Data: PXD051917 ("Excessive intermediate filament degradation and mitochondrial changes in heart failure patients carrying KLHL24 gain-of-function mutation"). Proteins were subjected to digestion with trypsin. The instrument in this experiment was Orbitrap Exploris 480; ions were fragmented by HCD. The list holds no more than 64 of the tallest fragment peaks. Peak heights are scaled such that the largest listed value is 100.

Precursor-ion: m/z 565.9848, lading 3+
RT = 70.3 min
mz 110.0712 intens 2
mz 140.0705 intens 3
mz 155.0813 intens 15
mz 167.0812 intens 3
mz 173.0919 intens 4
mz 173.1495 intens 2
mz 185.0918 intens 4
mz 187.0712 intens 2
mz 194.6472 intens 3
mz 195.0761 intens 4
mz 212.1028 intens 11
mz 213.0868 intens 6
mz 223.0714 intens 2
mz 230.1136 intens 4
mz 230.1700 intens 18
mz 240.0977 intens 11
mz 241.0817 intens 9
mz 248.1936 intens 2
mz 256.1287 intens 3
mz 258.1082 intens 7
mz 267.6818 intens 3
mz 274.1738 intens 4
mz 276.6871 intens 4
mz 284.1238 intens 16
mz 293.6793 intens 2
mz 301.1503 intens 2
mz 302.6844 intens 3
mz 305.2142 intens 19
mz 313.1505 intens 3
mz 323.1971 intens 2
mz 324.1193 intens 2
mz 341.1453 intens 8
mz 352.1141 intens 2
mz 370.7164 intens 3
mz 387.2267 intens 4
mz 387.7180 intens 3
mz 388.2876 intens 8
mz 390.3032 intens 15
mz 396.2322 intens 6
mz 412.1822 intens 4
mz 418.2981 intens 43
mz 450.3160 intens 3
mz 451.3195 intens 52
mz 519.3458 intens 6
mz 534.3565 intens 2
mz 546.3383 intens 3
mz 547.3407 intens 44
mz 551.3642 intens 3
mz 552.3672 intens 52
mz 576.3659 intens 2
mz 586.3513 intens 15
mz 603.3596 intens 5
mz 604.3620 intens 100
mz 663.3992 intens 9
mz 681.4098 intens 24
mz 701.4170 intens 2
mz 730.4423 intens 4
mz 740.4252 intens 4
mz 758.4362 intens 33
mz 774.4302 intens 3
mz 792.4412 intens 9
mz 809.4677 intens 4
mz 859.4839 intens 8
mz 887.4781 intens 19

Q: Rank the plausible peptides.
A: (+304.21)-LEGPGEQETK(+304.21)
Match probability: 99%
Alternatives: n/a

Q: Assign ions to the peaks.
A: 155.08 = internal GP, 187.07 = internal EG, 212.10 = internal GPG, 230.11 = internal EQ-CO, 240.10 = internal EQ-H2O, 258.11 = internal EQ, 267.68 = y2-H2O^2+, 276.69 = y2^2+, 284.12 = internal EGP, 305.21 = tag ion, 341.15 = internal EGPG, 390.30 = a1, 396.23 = y4-H2O^2+, 412.18 = internal PGEQ, 418.30 = b1, 451.32 = y1, 519.35 = a2, 534.36 = y2-H2O, 547.34 = b2, 552.37 = y2, 576.37 = a3, 586.35 = b3-H2O, 604.36 = b3, 663.40 = y3-H2O, 681.41 = y3, 701.42 = b4, 730.44 = a5, 740.43 = b5-H2O, 758.44 = b5, 792.44 = y4-NH3, 809.47 = y4, 859.48 = a6, 887.48 = b6

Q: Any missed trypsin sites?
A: The peptide contains none.